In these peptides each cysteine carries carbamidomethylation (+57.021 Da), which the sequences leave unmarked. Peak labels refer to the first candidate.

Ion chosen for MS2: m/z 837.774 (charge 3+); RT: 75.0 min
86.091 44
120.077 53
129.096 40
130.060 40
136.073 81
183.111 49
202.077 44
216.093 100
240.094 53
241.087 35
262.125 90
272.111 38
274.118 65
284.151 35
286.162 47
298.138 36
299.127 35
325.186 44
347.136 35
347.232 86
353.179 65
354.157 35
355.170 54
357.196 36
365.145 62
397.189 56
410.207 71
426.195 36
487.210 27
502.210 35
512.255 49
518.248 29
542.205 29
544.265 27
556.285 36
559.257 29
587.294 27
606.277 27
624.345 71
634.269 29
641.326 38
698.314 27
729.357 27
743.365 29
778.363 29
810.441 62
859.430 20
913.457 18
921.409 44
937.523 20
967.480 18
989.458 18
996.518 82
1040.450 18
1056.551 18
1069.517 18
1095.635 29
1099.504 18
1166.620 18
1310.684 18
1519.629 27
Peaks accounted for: 136.073 (Imm-Y), 240.094 (b_2-H2O), 241.087 (b_2-NH3), 347.232 (y_3), 353.179 (b_3-H2O), 410.207 (b_4-H2O), 624.345 (y_5), 641.326 (b_6), 810.441 (y_7), 989.458 (b_9), 996.518 (y_8), 1310.684 (y_11)
Possible peptides: {"EQIGVNSFNLVSQVWSVYNSLK": 0.90}
Modifications: none; Formula: C114H175N29O35; Theoretical neutral mass: 2510.2805 Da; Bond coverage: 7 of 21; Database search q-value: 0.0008; Measured neutral mass: 2510.300 Da

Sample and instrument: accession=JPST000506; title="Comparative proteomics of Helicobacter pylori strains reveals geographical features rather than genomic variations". Sample conditions: organism: Helicobacter pylori. Digestion enzyme: trypsin.